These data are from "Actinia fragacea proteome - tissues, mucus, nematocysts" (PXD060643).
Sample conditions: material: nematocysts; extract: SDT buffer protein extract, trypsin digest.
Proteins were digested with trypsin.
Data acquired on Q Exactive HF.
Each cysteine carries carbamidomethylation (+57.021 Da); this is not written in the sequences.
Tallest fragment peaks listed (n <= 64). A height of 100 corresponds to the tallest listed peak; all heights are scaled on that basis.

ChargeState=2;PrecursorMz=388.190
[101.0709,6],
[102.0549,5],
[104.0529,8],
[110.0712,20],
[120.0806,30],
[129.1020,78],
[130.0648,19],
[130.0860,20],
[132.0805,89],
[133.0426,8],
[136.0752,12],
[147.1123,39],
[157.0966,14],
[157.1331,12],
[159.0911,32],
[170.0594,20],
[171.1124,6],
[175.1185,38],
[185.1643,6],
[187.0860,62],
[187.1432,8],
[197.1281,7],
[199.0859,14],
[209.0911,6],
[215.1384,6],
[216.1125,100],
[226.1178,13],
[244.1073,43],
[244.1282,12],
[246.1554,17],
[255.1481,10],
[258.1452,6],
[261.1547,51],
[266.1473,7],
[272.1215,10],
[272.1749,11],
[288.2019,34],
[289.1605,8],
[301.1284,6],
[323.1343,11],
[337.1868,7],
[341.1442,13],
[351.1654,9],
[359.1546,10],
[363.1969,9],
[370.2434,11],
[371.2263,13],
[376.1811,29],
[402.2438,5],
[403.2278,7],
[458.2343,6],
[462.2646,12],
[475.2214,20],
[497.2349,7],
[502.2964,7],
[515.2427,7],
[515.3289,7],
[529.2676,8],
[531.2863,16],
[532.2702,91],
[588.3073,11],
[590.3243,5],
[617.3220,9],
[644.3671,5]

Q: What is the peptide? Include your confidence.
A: GWGVDNK
Certainty: 0.95

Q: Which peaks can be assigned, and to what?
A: y1-H2O+ (129.10), y1-NH3+ (130.09), y1+ (147.11), imm W (159.09), a2+ (216.11), b2+ (244.11), y2-NH3+ (244.13), y2+ (261.15), int. GVD (272.12), b3+ (301.13), y6-NH3++ (351.17), y3-NH3+ (359.15), y3+ (376.18), y5-NH3+ (515.24), y5+ (532.27)

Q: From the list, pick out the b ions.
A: b2 and b3.

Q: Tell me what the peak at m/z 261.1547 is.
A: m/z: 261.1547 | Ion: y2+ | Description: the last 2 residues (NK), charge 1+